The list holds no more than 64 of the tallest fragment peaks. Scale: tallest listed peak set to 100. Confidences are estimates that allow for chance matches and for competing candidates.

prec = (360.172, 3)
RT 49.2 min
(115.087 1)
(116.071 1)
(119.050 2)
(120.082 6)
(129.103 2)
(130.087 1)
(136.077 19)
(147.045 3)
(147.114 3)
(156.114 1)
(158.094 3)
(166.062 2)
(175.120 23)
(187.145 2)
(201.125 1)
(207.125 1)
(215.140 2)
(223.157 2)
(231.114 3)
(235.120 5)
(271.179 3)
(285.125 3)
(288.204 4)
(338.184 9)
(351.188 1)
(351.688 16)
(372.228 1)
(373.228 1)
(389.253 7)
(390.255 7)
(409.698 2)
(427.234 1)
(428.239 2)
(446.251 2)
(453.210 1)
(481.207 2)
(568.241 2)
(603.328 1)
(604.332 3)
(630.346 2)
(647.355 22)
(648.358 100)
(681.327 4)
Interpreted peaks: 175.120 is y1, 338.184 is y2, 453.210 is y3, 568.241 is y4, 681.327 is y5, 409.698 is y6++, 158.094 is y1-NH3, 481.207 is internal HIDD, 136.077 is imm Y
Top candidate: YPHIDDYR - very strong, 99%
Modified residues: none
Formula: C49H67N13O15
Calculated mass: 1077.4880 Da
Intensity explained: 23%
Cleavages seen: 6 of 7
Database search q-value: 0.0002
Observed mass: 1077.494 Da
Stretches of unproven order: Y1-P2

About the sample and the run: Origin (species): Bombyx mori. The sample: material: whole animal; time: egg, freshly laid (white); stage: egg. The proteins were cleaved with trypsin. Instrument used: Orbitrap Exploris 480. Fragmentation used: HCD.